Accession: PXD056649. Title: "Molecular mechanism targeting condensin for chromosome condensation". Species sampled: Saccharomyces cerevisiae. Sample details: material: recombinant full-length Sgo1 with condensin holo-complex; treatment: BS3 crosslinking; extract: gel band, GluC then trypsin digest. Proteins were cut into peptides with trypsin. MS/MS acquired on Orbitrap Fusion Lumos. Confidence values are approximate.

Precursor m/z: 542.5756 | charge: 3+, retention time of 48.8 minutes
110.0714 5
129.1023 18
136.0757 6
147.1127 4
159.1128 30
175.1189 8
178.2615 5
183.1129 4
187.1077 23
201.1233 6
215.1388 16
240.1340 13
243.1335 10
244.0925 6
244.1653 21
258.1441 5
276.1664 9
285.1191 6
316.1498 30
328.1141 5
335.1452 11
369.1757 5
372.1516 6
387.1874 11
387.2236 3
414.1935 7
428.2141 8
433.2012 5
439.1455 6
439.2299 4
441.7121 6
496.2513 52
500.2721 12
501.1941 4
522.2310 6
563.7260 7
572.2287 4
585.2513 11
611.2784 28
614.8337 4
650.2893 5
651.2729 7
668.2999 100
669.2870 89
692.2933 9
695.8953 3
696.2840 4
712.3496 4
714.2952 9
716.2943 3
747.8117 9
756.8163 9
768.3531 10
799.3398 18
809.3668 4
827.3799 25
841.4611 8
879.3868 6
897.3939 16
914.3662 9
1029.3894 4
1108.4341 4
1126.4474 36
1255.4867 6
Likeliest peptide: IEKEPDDMGDGYTR
Estimated confidence: secure, 99%
Modified residues: none
Theoretical neutral mass: 1624.7039 Da
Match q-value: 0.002
Protein: SNF1 protein kinase subunit beta-3 (GAL83, Q04739)
Species: Saccharomyces cerevisiae
Observed mass: 1624.705 Da
Order not shown by the fragments: none
Peaks accounted for:
110.0714 5 ?
129.1023 18 ?
136.0757 6 imm Y
147.1127 4 ?
159.1128 30 ?
175.1189 8 y1
178.2615 5 ?
183.1129 4 ?
187.1077 23 ?
201.1233 6 ?
215.1388 16 a2
240.1340 13 EK-H2O internal
243.1335 10 b2
244.0925 6 ?
244.1653 21 ?
258.1441 5 EK internal
276.1664 9 y2
285.1191 6 ?
316.1498 30 ?
328.1141 5 PDD internal
335.1452 11 ?
369.1757 5 EKE-H2O internal
372.1516 6 ?
387.1874 11 EKE internal
387.2236 3 ?
414.1935 7 b7++
428.2141 8 ?
433.2012 5 ?
439.1455 6 ?
439.2299 4 y3
441.7121 6 ?
496.2513 52 y4
500.2721 12 b4
501.1941 4 ?
522.2310 6 ?
563.7260 7 y10++
572.2287 4 ?
585.2513 11 ?
611.2784 28 y5
614.8337 4 ?
650.2893 5 y6-H2O
651.2729 7 y6-NH3
668.2999 100 y6
669.2870 89 ?
692.2933 9 y12++
695.8953 3 ?
696.2840 4 ?
712.3496 4 b6
714.2952 9 ?
716.2943 3 ?
747.8117 9 y13-H2O++
756.8163 9 y13++
768.3531 10 ?
799.3398 18 y7
809.3668 4 b7-H2O
827.3799 25 b7
841.4611 8 ?
879.3868 6 ?
897.3939 16 ?
914.3662 9 y8
1029.3894 4 y9
1108.4341 4 y10-H2O
1126.4474 36 y10
1255.4867 6 y11